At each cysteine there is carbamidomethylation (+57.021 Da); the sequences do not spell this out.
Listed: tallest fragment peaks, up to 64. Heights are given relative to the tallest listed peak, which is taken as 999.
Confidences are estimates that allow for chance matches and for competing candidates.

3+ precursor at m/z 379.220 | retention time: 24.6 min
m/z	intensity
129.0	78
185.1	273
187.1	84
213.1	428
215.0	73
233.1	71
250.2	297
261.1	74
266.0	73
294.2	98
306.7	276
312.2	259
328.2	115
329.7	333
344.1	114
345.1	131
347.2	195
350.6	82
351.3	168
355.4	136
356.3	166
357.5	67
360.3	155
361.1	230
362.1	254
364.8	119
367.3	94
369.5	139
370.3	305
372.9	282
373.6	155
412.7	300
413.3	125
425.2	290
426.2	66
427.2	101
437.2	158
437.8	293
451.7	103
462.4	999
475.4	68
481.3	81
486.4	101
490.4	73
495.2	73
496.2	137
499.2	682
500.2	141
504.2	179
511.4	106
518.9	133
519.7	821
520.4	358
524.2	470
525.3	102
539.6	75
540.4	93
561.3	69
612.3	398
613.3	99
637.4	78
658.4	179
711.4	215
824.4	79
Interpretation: PDVLVIHQSK, probability 0.99
Molecular formula: C51H86N14O15; Bonds covered: 9 of 9; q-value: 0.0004; Specificity: one end was not made by the enzyme; Order not shown by the fragments: none
Fragment matches: y1-H2O (129.0) | a2 (185.1) | b2 (213.1) | y4²⁺ (250.2) | y5²⁺ (306.7) | b3 (312.2) | y3-NH3 (345.1) | y6²⁺ (356.3) | y3 (362.1) | y7²⁺ (412.7) | b4 (425.2) | b4 isotope (426.2) | b8²⁺ (451.7) | y8²⁺ (462.4) | b9-H2O²⁺ (486.4) | b9²⁺ (495.2) | y4 (499.2) | y4 isotope (500.2) | y9²⁺ (519.7) | b5 (524.2) | b5 isotope (525.3) | y5 (612.3) | y5 isotope (613.3) | b6 (637.4) | y6 (711.4) | y7 (824.4)

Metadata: Sample details: run type: standard; material: synthetic tryptic peptide pool. These are CID spectra acquired on Orbitrap Fusion ETD. Fragments were measured at unit resolution, so match them within 0.5 m/z. The sample consists of synthetic peptides.